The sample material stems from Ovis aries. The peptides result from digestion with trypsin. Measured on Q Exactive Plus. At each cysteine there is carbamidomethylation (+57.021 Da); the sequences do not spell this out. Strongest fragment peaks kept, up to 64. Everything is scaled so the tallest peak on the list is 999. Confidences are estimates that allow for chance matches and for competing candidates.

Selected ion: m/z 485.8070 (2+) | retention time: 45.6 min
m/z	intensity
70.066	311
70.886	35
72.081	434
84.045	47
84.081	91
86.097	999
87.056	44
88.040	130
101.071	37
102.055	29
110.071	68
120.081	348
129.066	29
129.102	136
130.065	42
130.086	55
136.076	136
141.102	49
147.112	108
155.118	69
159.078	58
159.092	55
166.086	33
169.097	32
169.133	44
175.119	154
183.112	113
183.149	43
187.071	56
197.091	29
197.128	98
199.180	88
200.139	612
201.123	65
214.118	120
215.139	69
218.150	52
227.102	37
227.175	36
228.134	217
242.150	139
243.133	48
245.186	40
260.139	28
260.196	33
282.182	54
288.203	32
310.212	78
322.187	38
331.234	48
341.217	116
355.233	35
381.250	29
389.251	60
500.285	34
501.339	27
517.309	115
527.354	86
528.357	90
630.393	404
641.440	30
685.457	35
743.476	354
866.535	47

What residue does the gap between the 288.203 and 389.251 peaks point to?
The match is threonine (T): gap 101.048, residue mass 101.048.

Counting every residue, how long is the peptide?
Residues: 8.

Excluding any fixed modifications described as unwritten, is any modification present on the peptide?
No modification to report.

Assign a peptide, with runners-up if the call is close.
NLILQTLR (almost certain, 99%)

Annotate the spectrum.
- Imm-L/I, 86.097
- a2, 200.139
- y5, 630.393
- y6, 743.476
- b2, 228.134
- y1, 175.119
- internal-LQ, 242.150
- b3, 341.217
- y4, 517.309
- internal-TL-H2O, 197.128
- internal-LI-CO, 199.180
- internal-TL, 215.139
- y3, 389.251
- Imm-Q-NH3, 84.045
- a1, 87.056
- Imm-Q, 101.071
- internal-LI, 227.175
- internal-ILQ, 355.233
- y4-NH3, 500.285
- y2, 288.203

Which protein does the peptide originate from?
Testis specific serine kinase 4 (TSSK4, A0AC11BAS1), residues 273 to 280.

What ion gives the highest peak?
m/z 86.097: Imm-L/I, the immonium ion of leucine or isoleucine.

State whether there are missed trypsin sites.
The peptide contains none.

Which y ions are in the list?
y1, y2, y3, y4, y5 and y6.